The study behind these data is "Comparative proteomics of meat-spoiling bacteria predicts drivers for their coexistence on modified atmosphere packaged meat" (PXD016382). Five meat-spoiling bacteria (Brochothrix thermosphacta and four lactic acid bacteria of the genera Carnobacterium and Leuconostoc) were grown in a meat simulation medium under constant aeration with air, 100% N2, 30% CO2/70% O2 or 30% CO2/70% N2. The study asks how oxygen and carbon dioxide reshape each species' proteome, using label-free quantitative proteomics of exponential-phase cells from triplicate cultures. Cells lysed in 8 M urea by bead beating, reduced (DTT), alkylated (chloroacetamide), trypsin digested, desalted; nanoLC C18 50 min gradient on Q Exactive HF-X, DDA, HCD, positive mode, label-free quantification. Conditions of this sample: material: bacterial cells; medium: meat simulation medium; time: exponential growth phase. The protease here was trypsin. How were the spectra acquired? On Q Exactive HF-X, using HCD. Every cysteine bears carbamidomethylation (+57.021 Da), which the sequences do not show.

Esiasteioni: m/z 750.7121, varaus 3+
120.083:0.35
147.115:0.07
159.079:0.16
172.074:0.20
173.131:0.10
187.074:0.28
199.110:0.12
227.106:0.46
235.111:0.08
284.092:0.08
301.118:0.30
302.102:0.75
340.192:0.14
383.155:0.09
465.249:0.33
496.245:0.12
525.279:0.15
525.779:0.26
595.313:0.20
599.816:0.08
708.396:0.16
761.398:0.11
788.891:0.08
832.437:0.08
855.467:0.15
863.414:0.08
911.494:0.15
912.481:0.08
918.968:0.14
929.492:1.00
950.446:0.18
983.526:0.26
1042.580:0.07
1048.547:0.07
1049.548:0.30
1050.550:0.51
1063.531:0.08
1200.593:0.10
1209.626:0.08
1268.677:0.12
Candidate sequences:
1. NGEIFLYNVHISPYEQGNR: probable
Mods: none | Molecular formula: C101H148N28O31 | Monoisotopic mass: 2249.0865 Da | Explained intensity: 26% | Cleavages seen: 8 of 18 | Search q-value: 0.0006 | Source protein: SsrA-binding protein (smpB, A0A1D2LX10) | Residues: 55-73 | Taxon: Brochothrix thermosphacta | Order taken from the database: N1-G2, F5-L6, Y7-V9, P13-R19
Annotated peaks: 120.083 -> imm F | 172.074 -> b(2) | 284.092 -> b(3)-NH3 | 301.118 -> b(3) | 788.891 -> y(13)++ | 863.414 -> y(7) | 918.968 -> y(15)++ | 950.446 -> y(8) | 1050.550 -> b(9) | 1063.531 -> y(9) | 1200.593 -> y(10)
Likely interfering peptide: MNHIVLFQPEIPANTGNISR/3 at m/z 751.08, with 383.155 -> b(3) | 595.313 -> b(5) | 708.396 -> b(6) | 761.398 -> y(7) | 832.437 -> y(8) | 855.467 -> b(7) | 929.492 -> y(9) | 983.526 -> b(8) | 1042.580 -> y(10) | 1209.626 -> b(10) | 1268.677 -> y(12)